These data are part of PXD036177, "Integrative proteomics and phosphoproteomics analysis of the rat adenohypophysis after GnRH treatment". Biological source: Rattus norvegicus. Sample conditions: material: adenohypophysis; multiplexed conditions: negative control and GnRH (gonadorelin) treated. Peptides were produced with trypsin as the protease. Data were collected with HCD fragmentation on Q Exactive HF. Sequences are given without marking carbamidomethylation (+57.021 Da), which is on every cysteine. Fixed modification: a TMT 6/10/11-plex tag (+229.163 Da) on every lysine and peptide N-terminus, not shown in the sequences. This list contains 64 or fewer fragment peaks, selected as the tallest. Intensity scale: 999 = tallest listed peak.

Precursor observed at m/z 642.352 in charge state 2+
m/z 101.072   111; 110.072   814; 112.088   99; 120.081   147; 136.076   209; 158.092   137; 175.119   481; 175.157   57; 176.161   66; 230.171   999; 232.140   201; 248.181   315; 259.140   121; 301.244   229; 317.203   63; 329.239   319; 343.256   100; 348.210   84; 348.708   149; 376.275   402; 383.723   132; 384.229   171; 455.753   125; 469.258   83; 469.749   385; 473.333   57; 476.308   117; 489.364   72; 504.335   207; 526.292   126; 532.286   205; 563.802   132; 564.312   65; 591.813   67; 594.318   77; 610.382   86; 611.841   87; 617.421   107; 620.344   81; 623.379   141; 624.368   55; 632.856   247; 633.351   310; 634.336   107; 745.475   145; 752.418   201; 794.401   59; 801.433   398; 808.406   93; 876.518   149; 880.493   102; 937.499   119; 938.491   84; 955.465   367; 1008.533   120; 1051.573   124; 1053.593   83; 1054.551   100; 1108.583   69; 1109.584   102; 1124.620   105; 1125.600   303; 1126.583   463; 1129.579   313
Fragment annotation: tag ion (230.171); y1 (175.119); y8 (955.465); b1 (329.239); parent-H2O 2+ (633.351); a1 (301.244); y5 (532.286); b4 (752.418); immonium F (120.081); b3 (623.379); y1-NH3 (158.092); y2-NH3 (259.140); b7 (1008.533); b6 (937.499); b2 (476.308); immonium Q (101.072); b8 (1109.584); immonium R-NH3 (112.088)
Possible peptides:
1. VFFEQGATR [99%]
Intensity explained: 36%; Protein: Ceruloplasmin (Cp, P13635); Residues whose order the peaks leave open: Q5-G6